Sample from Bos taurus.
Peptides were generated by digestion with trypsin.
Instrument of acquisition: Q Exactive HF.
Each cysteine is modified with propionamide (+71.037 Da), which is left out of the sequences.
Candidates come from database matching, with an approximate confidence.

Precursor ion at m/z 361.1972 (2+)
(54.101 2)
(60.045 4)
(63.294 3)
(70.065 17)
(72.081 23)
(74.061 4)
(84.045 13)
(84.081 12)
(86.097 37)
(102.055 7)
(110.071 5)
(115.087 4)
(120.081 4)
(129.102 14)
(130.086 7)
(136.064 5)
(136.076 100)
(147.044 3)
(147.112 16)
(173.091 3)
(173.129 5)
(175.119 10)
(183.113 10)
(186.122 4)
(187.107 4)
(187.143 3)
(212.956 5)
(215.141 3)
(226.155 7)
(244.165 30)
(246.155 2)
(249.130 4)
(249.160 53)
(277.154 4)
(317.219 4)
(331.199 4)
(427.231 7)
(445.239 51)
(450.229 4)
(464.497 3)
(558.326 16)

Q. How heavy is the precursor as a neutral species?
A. By the relation M = (m/z − 1.00728) × 2, M is 720.380 Da.

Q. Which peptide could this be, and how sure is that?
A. YLGGSPK (high, 98%)

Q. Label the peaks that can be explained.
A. 136.076 [Y immonium], 249.160 [a2+], 445.239 [y5+], 86.097 [L/I immonium], 244.165 [y2+], 70.065 [P immonium], 147.112 [y1+], 558.326 [y6+], 129.102 [y1-H2O+], 84.081 [K-NH3 immonium], 427.231 [y5-H2O+], 226.155 [y2-H2O+], 130.086 [y1-NH3+], 60.045 [S immonium], 277.154 [b2+], 331.199 [y3+]

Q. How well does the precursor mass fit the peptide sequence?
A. Computed m/z 361.1976, giving -1.1 ppm error.